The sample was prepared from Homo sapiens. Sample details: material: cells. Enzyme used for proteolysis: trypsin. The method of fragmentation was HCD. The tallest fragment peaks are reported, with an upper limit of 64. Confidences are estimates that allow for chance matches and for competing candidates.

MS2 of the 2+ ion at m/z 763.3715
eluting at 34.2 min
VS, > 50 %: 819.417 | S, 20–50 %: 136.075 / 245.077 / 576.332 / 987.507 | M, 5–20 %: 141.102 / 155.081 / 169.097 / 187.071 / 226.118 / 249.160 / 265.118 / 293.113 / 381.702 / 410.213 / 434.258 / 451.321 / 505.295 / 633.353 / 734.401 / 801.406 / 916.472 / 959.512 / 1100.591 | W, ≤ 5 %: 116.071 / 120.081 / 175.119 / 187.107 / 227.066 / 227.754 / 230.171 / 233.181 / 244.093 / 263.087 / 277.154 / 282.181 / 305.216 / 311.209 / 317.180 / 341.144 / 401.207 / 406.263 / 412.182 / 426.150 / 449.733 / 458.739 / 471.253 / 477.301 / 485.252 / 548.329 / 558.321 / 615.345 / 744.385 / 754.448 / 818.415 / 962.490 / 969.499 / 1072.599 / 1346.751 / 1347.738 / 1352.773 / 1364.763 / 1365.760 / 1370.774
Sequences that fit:
* [TMTpro]-EAAGEGPALYED (0.99)
Modifications: a TMTpro tag on the N-terminus; Calculated mass: 1524.7269 Da; Precursor mass error: +1.0 ppm; Matched intensity: 82%; Bond coverage: 9 of 11; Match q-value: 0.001; From protein: DNA repair nuclease/redox regulator APEX1 (APEX1, P27695); Specificity: one end was not made by the enzyme; Order not fixed by the main ion series: E5-G6, E11-D12
Fragment matches:
b6	819.417
b8	987.507
immonium Y	136.075
b3	576.332
y2-H2O	245.077
int(YE-CO)	265.118
b4	633.353
int(YE)	293.113
a8	959.512
b2	505.295
b1	434.258
int(GPA)	226.118
b6-H2O	801.406
int(LY-CO)	249.160
int(PA)	169.097
b9	1100.591
int(PA-CO)	141.102
int(GP)	155.081
int(GE)	187.071
b7	916.472
int(GEG)	244.093
tag ion	305.216
y2	263.087
int(PAL)	282.181
a9	1072.599
int(LY)	277.154
b8-H2O	969.499
a1	406.263
b3-H2O	558.321
y3	426.150
int(GEGP)	341.144
b4-H2O	615.345
a2	477.301
b5-H2O	744.385